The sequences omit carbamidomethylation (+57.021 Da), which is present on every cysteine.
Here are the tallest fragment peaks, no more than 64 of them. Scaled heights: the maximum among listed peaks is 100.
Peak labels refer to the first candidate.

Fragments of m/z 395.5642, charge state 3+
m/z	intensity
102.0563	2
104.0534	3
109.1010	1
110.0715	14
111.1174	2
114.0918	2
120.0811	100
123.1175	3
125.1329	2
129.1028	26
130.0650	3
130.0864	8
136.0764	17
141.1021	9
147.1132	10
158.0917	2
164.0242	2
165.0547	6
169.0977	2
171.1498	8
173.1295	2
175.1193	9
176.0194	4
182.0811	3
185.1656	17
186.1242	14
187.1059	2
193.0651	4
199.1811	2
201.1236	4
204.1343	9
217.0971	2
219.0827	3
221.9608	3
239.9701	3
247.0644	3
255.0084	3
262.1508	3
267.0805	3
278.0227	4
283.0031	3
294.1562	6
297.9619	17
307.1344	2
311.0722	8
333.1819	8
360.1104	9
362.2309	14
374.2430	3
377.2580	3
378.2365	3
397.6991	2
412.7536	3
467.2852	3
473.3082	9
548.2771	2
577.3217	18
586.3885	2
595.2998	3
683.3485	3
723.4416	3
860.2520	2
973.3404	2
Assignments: immonium H at 110.07 | immonium F at 120.08 | y1-H2O at 129.10 | y1-NH3 at 130.09 | y1 at 147.11 | y2-H2O at 186.12 | y2-NH3 at 187.11 | y2 at 204.13 | y7²⁺ at 362.23 | y4 at 374.24 | y8²⁺ at 412.75 | y5 at 473.31 | y6 at 586.39 | y7 at 723.44
Shortlist:
1. FNVTHLVGLGK, probability 99%
Precursor mass error: -0.5 ppm
Backbone bonds with an ion: 7 of 10
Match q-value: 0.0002
Observed mass: 1183.671 Da

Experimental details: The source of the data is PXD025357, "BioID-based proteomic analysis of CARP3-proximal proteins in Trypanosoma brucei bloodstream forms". Taxon: Trypanosoma brucei. Experimental condition: material: cells; time: bloodstream form. The protease here was trypsin. The mass spectrometer was Q Exactive. Where isotope peaks gave a fragment's charge, it was converted to its singly charged m/z.